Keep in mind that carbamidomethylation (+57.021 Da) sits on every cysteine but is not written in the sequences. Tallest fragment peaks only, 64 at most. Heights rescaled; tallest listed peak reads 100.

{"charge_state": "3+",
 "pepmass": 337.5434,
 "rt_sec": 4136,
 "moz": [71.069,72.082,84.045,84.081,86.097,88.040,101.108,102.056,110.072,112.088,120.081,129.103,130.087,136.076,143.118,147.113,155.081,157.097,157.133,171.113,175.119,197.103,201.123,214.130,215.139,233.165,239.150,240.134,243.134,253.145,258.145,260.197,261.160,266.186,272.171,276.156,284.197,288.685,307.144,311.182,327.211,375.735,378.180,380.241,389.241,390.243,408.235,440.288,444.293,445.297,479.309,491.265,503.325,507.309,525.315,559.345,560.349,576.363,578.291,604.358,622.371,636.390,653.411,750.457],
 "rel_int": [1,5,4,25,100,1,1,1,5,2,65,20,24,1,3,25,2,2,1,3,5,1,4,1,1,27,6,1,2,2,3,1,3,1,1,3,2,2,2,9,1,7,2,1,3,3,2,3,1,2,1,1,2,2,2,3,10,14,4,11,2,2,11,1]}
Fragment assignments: y1 = 147.113 | y4 = 440.288 | y6 = 653.411 | y6^2 = 327.211 | y7 = 750.457 | y7^2 = 375.735 | b2 = 261.160 | y1-H2O = 129.103 | y1-NH3 = 130.087 | y6-NH3 = 636.390 | a2 = 233.165 | PG internal = 155.081 | GR internal = 214.130 | PGR internal = 311.182 | PGRP internal = 408.235 | PGRPPV internal = 604.358 | imm V = 72.082 | imm K-NH3 = 84.081 | imm L/I = 86.097 | imm K = 101.108 | imm R-NH3 = 112.088 | imm F = 120.081
Candidate: LFPGRPPVK
P(correct): 90%
Other possibilities: none
Modified residues: none
Mass error: +1.1 ppm
Matched intensity: 75%
Bonds covered: 4 of 8
Neutral mass: 1009.608 Da
Stretches of unproven order: L1-F2, G4-R5, P6-V8

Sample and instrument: Source species: Homo sapiens. Proteolytic enzyme: trypsin. MS2 fragmentation method: HCD.